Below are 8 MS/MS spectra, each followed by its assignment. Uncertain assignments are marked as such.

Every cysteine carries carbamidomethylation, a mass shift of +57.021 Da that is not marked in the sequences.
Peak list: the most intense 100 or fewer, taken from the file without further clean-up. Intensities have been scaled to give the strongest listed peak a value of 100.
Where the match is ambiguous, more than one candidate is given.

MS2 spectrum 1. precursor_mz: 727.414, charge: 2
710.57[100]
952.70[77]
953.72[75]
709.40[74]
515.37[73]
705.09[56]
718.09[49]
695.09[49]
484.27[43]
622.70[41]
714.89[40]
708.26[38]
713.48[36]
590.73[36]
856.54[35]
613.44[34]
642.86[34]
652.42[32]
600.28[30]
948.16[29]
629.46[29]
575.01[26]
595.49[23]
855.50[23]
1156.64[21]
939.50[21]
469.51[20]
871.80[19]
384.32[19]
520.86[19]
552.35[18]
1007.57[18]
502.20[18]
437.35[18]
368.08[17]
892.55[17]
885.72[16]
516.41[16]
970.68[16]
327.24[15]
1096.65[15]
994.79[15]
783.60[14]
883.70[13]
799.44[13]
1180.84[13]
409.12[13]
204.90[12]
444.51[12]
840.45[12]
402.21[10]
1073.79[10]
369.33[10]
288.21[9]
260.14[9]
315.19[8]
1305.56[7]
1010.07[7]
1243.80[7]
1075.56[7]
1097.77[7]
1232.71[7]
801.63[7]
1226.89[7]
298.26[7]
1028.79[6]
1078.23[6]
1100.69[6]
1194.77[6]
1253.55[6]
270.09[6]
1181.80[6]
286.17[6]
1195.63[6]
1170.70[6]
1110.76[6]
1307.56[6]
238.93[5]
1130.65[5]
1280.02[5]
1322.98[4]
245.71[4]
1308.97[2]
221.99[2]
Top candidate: (+26.02)-ALM(+15.99)GSPQLVAAVVR
ID confidence: 80%
Peak annotations: 952.70 (y9+) | 709.40 (b7-H2O+) | 515.37 (y5+) | 718.09 (prec-H2O++) | 484.27 (b5-H2O+) | 622.70 (y12++) | 855.50 (y8+) | 939.50 (b9+) | 502.20 (b5+) | 516.41 (y5+ isotope) | 1096.65 (y11+) | 1180.84 (b12+) | 444.51 (y4+) | 840.45 (b8+) | 1243.80 (y12+) | 1097.77 (y11+ isotope) | 1181.80 (b12+ isotope)

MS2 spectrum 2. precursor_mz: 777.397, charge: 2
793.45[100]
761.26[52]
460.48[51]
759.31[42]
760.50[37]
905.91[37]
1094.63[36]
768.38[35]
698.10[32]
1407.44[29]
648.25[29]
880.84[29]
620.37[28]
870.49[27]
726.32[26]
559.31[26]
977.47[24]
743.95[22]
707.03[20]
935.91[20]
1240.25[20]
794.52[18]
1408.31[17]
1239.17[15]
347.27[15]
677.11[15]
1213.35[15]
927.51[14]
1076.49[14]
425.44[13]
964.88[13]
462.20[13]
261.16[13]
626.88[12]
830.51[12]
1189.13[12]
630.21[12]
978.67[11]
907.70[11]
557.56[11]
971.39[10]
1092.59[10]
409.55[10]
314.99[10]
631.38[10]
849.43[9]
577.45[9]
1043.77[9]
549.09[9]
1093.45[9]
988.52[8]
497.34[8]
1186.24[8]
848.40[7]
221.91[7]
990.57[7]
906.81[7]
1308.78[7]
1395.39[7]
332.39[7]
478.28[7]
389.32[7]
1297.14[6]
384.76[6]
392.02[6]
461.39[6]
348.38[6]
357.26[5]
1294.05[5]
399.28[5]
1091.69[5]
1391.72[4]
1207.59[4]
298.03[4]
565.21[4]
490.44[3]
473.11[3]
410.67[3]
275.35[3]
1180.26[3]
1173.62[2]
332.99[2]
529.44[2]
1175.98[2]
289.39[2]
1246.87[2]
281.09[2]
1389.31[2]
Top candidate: SNLM(+15.99)DAISFVLGE(+14.02)K
ID confidence: 90%
Molecular formula: C68H112N16O23S | Share of listed intensity explained: 42% | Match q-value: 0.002 | Organism: Homo sapiens
Peak annotations: 793.45 (y7+) | 761.26 (b7+) | 460.48 (y4+) | 1094.63 (b10+) | 768.38 (prec-H2O++) | 648.25 (b6+) | 620.37 (y11++ or a6+) | 559.31 (y5+) | 977.47 (y9+ or b9-H2O+) | 794.52 (y7+ isotope) | 347.27 (y3+) | 677.11 (y12++) | 1076.49 (b10-H2O+) | 462.20 (b4+) | 630.21 (b6-H2O+) | 1092.59 (y10+) | 314.99 (b3+) | 577.45 (b5+) | 549.09 (a5+) | 1093.45 (y10+ isotope) | 848.40 (b8+) | 461.39 (y4+ isotope) | 1207.59 (b11+) | 298.03 (b3-NH3+)

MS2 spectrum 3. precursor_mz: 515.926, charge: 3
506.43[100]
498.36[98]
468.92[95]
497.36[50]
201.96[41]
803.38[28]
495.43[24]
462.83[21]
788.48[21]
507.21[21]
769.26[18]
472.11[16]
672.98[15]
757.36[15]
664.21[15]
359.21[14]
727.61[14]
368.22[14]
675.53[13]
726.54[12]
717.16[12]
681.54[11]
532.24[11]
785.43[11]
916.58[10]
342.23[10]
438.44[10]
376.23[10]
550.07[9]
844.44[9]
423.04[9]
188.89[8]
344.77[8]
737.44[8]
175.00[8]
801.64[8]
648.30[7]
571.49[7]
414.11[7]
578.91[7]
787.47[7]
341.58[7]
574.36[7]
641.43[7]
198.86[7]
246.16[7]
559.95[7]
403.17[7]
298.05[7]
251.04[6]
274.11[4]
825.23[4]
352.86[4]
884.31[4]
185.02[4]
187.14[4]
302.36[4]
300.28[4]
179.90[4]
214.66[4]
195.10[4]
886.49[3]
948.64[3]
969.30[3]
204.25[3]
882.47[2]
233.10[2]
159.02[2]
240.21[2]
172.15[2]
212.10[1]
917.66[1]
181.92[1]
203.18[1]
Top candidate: (+42.01)-ESGSEKPSEDVLVK
ID confidence: 80%
Peak annotations: 757.36 (b7+) | 359.21 (y3+) | 532.24 (b5+) | 342.23 (y3-NH3+) | 844.44 (b8+) | 423.04 (b8++) | 246.16 (y2+) | 403.17 (b4+) | 298.05 (b3-H2O+) | 886.49 (y8+) | 172.15 (b1+)

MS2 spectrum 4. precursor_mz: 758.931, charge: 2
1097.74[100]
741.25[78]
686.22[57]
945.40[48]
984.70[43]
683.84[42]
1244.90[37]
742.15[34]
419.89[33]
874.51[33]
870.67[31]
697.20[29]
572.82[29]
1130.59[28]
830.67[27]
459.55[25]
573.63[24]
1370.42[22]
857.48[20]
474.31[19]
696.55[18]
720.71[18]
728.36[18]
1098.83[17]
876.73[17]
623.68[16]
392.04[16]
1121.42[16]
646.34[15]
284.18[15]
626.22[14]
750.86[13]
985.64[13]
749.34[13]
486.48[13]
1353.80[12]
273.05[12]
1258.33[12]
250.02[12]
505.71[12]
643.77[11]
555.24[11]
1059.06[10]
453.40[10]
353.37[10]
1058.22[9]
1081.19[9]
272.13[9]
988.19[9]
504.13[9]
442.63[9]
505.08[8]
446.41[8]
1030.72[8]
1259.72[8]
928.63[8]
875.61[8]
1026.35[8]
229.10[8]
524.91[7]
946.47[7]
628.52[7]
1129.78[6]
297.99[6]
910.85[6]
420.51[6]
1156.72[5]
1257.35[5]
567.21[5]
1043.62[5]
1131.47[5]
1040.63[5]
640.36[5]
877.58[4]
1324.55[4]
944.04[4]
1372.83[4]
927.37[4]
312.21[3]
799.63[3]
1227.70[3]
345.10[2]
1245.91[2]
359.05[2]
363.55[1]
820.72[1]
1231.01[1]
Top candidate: (+42.01)-MVFINNIALAQIK
ID confidence: 65%
Peak annotations: 1097.74 (y10+) | 945.40 (b8+) | 984.70 (y9+) | 1244.90 (y11+) | 874.51 (b7+) | 870.67 (y8+) | 459.55 (y4+) | 857.48 (b7-NH3+) | 1098.83 (y10+ isotope) | 985.64 (y9+ isotope) | 1353.80 (b12-NH3+) | 273.05 (b2+) | 928.63 (b8-NH3+) | 875.61 (b7+ isotope) | 946.47 (b8+ isotope) | 1129.78 (b10+) | 420.51 (b3+) | 1040.63 (b9-H2O+) | 927.37 (b8-H2O+) | 1227.70 (y11-NH3+) | 1245.91 (y11+ isotope)

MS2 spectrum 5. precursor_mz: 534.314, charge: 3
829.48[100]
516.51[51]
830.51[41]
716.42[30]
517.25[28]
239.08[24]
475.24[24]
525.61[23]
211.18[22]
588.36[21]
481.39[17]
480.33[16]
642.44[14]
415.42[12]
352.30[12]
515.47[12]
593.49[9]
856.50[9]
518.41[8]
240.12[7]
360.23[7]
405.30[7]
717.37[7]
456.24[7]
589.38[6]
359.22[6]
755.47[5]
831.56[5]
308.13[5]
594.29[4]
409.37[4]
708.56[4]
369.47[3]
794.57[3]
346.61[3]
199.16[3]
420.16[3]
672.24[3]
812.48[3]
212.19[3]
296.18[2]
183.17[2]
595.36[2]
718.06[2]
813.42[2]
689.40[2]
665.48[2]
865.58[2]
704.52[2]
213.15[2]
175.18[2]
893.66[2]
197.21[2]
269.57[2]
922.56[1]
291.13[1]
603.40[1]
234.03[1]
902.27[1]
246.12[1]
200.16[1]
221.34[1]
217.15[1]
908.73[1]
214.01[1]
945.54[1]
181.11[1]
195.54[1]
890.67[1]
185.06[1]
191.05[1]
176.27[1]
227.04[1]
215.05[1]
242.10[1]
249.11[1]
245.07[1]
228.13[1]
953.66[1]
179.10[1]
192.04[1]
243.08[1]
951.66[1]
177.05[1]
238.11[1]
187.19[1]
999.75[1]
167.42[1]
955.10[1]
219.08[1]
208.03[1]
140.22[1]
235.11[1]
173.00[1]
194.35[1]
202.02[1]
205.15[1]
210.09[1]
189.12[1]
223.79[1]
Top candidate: YEHVLGALLSVGGKR as its M+2 isotope
ID confidence: 45%
Peak annotations: 829.48 (y8+) | 516.51 (y5+) | 830.51 (y8+ isotope) | 716.42 (y7+) | 642.44 (b5+) | 415.42 (y8++) | 360.23 (y3+) | 717.37 (y7+ isotope) | 359.22 (y7++) | 812.48 (y8-NH3+)

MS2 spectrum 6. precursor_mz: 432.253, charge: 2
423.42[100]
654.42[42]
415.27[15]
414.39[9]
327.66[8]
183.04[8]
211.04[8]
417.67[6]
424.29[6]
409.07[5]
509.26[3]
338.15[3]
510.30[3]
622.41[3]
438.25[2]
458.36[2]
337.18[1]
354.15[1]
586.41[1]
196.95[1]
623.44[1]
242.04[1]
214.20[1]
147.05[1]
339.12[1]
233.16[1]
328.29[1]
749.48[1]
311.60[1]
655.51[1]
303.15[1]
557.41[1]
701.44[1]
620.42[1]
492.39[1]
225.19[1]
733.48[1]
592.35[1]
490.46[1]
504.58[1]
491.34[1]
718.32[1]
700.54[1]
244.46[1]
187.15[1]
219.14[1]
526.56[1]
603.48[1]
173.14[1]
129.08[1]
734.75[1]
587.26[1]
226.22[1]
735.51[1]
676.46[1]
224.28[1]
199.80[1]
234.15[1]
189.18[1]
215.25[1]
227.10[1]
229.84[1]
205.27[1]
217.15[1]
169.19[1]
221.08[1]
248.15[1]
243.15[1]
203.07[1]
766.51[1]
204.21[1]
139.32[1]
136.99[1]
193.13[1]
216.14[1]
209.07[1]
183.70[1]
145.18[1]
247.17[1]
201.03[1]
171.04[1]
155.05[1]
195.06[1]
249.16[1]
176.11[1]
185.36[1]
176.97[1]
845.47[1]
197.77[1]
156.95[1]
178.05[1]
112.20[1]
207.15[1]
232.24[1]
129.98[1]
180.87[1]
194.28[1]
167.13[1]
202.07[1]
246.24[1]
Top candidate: QLLATW(+3.99)K
ID confidence: 75%
Peak annotations: 423.42 (prec-H2O++) | 338.15 (b3-NH3+) | 622.41 (y5+) | 438.25 (y3+) | 623.44 (y5+ isotope)

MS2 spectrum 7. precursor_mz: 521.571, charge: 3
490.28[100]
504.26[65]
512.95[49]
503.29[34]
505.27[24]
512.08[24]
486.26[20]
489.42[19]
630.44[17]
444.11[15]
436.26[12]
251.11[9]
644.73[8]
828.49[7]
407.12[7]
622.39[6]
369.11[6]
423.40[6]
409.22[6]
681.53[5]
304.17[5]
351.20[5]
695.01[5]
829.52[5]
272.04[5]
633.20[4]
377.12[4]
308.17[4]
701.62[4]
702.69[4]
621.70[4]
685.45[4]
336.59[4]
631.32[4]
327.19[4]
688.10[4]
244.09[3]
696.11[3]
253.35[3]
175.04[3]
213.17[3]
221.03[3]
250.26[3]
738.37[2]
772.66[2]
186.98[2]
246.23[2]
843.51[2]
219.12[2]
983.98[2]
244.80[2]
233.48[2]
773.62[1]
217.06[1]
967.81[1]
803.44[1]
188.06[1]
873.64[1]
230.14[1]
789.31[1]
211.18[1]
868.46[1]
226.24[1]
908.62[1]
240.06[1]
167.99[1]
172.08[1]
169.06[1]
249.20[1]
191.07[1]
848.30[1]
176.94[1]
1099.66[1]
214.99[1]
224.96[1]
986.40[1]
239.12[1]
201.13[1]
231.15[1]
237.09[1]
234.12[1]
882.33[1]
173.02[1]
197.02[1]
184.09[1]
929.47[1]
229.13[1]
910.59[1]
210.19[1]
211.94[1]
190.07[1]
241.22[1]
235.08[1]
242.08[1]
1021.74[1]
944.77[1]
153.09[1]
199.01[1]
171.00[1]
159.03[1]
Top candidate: GDTDGGSKAASMDPPR as its M+1 isotope
ID confidence: 40%
Peak annotations: 503.29 (b6+) | 644.73 (y13++) | 369.11 (y3+) | 272.04 (y2+) | 308.17 (y5++) | 175.04 (y1+)

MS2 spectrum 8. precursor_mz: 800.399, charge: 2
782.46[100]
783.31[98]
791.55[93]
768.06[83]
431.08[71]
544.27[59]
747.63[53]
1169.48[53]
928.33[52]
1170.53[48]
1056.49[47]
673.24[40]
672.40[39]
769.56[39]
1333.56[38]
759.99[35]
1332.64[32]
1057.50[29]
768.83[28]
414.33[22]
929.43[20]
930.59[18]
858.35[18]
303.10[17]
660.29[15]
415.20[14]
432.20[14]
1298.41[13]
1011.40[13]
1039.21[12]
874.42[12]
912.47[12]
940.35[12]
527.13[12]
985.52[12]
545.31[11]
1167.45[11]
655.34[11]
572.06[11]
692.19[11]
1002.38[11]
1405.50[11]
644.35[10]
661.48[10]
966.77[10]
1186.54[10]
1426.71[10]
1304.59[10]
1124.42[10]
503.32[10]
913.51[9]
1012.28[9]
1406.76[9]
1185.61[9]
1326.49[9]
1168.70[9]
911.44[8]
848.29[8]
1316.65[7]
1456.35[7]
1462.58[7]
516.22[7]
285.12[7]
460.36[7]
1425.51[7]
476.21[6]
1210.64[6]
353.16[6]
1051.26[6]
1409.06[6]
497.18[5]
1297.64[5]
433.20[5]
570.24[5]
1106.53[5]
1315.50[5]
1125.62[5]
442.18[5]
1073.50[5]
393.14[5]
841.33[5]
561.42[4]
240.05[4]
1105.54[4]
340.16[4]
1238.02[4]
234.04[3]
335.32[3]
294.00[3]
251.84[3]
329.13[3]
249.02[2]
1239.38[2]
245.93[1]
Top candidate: (+26.02)-LQM(+15.99)EQQQQLQQR
ID confidence: 85%
Share of listed intensity explained: 38% | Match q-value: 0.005 | Organism: Homo sapiens
Peak annotations: 791.55 (prec-H2O++) | 431.08 (y3+) | 544.27 (y4+ or b4+) | 1169.48 (b9+) | 928.33 (y7+ or b7+) | 1170.53 (b9+ isotope) | 1056.49 (y8+) | 672.40 (y5+ or b5+) | 1332.64 (y10+) | 1057.50 (y8+ isotope) | 303.10 (y2+) | 432.20 (y3+ isotope) | 527.13 (b4-NH3+) | 1167.45 (y9-H2O+) | 655.34 (b5-NH3+ or y5-NH3+) | 644.35 (a5+) | 1185.61 (y9+) | 516.22 (a4+) | 285.12 (y2-H2O+) | 1425.51 (b11+) | 1297.64 (b10+) | 1315.50 (y10-NH3+) | 240.05 (a2+)

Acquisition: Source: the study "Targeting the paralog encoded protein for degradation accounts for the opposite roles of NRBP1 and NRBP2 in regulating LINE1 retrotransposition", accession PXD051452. Material from Homo sapiens was analysed. The study asks how the paralogous pseudokinases NRBP1 and NRBP2 regulate LINE1 retrotransposition. Endogenous NRBP1/2 was immunoprecipitated from MCF-7 cells with an antibody recognising both proteins and compared with a normal rabbit IgG control, in three replicates, to define the interactome. Protease used: trypsin. The fragment scans are low resolution (about ±0.5 m/z).